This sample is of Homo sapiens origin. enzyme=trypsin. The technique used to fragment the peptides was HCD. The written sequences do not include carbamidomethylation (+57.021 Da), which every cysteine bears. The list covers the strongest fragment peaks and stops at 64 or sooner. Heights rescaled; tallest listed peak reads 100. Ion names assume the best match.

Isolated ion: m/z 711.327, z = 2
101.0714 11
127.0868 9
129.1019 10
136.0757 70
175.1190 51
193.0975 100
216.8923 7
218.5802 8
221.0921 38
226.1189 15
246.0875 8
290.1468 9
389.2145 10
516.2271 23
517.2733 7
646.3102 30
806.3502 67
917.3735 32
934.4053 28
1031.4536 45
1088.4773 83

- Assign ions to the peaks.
  175.1190 y1; 290.1468 y2; 389.2145 y3; 517.2733 y4; 646.3102 y5; 806.3502 y6; 934.4053 y7; 1031.4536 y8; 516.2271 y8^2; 1088.4773 y9; 221.0921 b2; 917.3735 y7-NH3; 193.0975 a2; 226.1189 internal PQ; 101.0714 Imm-Q; 136.0757 Imm-Y

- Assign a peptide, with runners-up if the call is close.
  GYLGPQCEQVDR
Confidence in the match: confident
Runners-up: none found

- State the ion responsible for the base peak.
  m/z 193.0975 is assigned as a2, that is, the first 2 residues (GY), charge 1+, minus CO.

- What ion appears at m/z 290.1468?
  It is y2 at m/z 290.1468: the last 2 residues (DR), charge 1+.

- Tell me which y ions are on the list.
  y1, y2, y3, y4, y5, y6, y7, y8 and y9.